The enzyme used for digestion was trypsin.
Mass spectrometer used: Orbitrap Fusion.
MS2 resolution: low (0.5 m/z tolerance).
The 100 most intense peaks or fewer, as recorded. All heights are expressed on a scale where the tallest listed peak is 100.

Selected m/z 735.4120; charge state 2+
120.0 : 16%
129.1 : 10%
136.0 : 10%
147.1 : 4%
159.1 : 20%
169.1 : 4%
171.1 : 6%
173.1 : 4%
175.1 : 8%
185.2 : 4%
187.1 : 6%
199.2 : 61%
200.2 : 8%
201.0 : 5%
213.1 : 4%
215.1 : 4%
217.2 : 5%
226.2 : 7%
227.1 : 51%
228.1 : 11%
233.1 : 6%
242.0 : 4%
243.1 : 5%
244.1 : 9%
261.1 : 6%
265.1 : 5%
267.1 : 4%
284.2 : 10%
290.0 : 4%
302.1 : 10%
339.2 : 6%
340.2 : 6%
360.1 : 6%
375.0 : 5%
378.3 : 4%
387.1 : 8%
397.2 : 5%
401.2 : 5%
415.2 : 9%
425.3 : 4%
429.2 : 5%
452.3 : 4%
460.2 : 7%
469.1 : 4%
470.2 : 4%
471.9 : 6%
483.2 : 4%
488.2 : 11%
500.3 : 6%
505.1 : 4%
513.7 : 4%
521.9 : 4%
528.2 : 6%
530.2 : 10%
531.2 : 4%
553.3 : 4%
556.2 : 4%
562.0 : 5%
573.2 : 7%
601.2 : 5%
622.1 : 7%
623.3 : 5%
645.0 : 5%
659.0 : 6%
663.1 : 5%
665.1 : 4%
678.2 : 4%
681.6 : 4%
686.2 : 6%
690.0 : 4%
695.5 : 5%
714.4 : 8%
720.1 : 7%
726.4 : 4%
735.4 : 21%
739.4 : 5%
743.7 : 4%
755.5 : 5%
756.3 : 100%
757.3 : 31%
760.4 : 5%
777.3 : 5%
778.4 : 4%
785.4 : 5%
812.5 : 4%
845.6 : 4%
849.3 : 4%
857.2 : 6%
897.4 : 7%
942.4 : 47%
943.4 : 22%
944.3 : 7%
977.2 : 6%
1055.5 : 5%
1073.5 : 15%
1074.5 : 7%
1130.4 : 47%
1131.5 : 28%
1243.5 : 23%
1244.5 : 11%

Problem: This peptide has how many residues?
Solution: A total of 12 residues.

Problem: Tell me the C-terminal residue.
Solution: That is arginine (R).

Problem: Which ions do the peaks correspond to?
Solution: 175.1: y1; 401.2: y3; 530.2: y4; 756.3: y6; 942.4: y7; 1073.5: y8; 1130.4: y9; 1243.5: y10; 227.1: b2; 340.2: b3; 397.2: b4; 714.4: b6; 1055.5: y8-H2O; 199.2: a2; 500.3: a5; 159.1: W immonium; 531.2: y4 M+1; 757.3: y6 M+1; 943.4: y7 M+1; 1074.5: y8 M+1; 1131.5: y9 M+1; 1244.5: y10 M+1

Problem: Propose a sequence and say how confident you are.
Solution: ILLGMWPEELIR
Estimated probability: 0.99

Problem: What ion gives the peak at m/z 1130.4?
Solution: The ion at m/z 1130.4 is y9, corresponding to the last 9 residues (GMWPEELIR), charge 1+.

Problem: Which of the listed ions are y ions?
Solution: y1, y3, y4, y6, y7, y8, y9 and y10.